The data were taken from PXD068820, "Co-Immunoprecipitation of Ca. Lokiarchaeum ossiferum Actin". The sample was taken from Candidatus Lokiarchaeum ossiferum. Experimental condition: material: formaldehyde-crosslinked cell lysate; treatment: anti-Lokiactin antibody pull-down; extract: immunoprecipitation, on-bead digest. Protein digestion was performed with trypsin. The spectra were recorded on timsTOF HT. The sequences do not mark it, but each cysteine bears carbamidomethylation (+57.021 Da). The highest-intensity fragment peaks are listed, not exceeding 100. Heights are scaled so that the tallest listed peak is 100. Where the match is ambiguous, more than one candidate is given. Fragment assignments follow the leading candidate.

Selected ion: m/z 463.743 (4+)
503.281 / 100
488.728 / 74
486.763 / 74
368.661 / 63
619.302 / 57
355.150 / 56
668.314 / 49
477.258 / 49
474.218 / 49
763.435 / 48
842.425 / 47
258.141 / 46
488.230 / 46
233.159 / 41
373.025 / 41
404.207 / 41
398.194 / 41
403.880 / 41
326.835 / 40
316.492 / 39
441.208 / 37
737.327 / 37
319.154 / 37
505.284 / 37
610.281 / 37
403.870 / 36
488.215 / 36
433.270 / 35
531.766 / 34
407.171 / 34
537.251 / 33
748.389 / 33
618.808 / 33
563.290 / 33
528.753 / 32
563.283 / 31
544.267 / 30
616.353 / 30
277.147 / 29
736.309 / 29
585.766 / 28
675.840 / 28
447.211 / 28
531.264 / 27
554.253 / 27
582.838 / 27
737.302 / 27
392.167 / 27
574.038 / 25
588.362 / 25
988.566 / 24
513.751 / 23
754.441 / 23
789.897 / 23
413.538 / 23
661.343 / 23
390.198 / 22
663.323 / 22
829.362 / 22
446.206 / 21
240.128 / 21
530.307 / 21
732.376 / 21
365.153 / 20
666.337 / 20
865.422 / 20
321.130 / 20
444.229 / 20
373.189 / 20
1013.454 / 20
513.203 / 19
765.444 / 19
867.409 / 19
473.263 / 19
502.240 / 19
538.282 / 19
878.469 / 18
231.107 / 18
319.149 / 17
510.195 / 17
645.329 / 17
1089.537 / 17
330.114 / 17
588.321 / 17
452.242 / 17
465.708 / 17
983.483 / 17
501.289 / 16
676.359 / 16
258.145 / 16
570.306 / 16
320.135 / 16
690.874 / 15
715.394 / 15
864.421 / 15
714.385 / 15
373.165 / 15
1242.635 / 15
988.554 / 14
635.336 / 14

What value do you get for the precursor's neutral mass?
Neutral mass = 4 × (m/z − 1.00728) = 1850.943 Da.

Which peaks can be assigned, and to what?
503.28 → y(4)
368.66 → b(6)++
474.22 → b(4)
763.44 → y(6)
610.28 → b(10)-NH3++
618.81 → b(10)++
736.31 → b(6)
390.20 → y(3)
666.34 → b(11)-H2O++
319.15 → b(3)-H2O
1089.54 → b(9)
258.15 → y(2)-NH3
320.14 → b(3)-NH3
864.42 → b(7)
373.17 → y(3)-NH3
988.55 → y(8)

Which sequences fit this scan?
1) HAQHFDKPQFILDQK, probability 98%

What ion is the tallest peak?
Peak m/z 503.281 -> y(4): the last 4 residues (LDQK), charge 1+.

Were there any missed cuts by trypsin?
No site was missed.